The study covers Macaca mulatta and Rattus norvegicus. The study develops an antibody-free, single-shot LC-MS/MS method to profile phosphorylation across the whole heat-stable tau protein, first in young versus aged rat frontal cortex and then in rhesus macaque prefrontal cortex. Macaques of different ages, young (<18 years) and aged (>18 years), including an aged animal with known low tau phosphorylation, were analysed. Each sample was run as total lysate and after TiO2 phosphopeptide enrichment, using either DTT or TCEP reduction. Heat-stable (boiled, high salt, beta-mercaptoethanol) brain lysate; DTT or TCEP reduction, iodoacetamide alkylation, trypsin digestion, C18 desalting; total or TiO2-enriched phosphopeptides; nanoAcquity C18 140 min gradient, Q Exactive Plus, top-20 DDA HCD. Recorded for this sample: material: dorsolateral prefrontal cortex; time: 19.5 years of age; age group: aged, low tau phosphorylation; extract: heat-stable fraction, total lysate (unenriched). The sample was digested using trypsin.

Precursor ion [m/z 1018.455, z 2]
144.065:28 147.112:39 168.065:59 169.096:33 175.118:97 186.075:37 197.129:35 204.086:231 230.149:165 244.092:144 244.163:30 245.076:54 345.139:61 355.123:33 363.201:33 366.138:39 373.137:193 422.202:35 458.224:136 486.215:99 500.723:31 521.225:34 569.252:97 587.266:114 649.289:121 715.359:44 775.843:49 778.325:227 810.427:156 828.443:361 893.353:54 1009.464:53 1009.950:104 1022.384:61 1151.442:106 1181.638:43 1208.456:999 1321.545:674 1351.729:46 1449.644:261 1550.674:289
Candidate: AGDELTKLGEEDEQGWCR - 99%
Chemical formula: C84H130N24O33S
Calculated monoisotopic mass: 2034.8953 Da
Intensity explained: 87%
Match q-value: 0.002
Measured neutral mass: 2034.895 Da
Identified fragments: 175.12 = y1 | 230.15 = int(TK) | 244.09 = b3 | 245.08 = int(DE) | 345.14 = a4 | 355.12 = b4-H2O | 373.14 = b4 | 458.22 = a5 | 486.22 = b5 | 521.23 = y4 | 569.25 = b6-H2O | 587.27 = b6 | 649.29 = y5 | 715.36 = b7 | 775.84 = y13++ | 778.33 = y6 | 810.43 = b8-H2O | 828.44 = b8 | 893.35 = y7 | 1009.46 = precursor-H2O++ | 1009.95 = precursor-NH3++ | 1022.38 = y8 | 1151.44 = y9 | 1208.46 = y10 | 1321.55 = y11 | 1449.64 = y12 | 1550.67 = y13